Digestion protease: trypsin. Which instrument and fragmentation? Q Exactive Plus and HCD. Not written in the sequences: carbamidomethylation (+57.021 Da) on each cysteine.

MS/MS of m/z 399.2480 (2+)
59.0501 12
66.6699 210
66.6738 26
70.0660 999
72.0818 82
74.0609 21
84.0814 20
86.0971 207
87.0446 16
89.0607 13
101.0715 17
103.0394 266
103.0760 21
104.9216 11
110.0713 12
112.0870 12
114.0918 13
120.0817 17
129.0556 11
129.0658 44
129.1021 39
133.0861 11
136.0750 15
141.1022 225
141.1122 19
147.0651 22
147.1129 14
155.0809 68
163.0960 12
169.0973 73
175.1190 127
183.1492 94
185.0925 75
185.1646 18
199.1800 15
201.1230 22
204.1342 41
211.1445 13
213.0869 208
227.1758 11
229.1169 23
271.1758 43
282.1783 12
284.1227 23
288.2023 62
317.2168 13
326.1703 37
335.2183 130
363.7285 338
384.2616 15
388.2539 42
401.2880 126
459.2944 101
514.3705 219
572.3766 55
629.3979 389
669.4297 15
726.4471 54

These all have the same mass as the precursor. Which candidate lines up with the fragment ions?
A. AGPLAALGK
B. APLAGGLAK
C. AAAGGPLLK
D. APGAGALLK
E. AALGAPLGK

A; AGPLAALGK. b and y ions matched to peaks: 11 for A, 7 for B, 3 for C, 6 for D and 5 for E.

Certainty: very high
What each peak is: P immonium (70.0660) | K-NH3 immonium (84.0814) | L/I immonium (86.0971) | a2 (101.0715) | b2 (129.0658) | y1-H2O (129.1021) | y1 (147.1129) | GP internal (155.0809) | PL-CO internal (183.1492) | y2 (204.1342) | PL internal (211.1445) | y3 (317.2168) | y7(2+) (335.2183) | y8(2+) (363.7285) | y4 (388.2539) | y5 (459.2944) | y6 (572.3766) | y7 (669.4297) | y8 (726.4471)
Probably mixed in: APDIIIR, charge 2, m/z 399.25; its peaks: b2 (169.0973) | y1 (175.1190) | b3 (284.1227) | y2 (288.2023) | y3 (401.2880) | y4 (514.3705) | y5 (629.3979)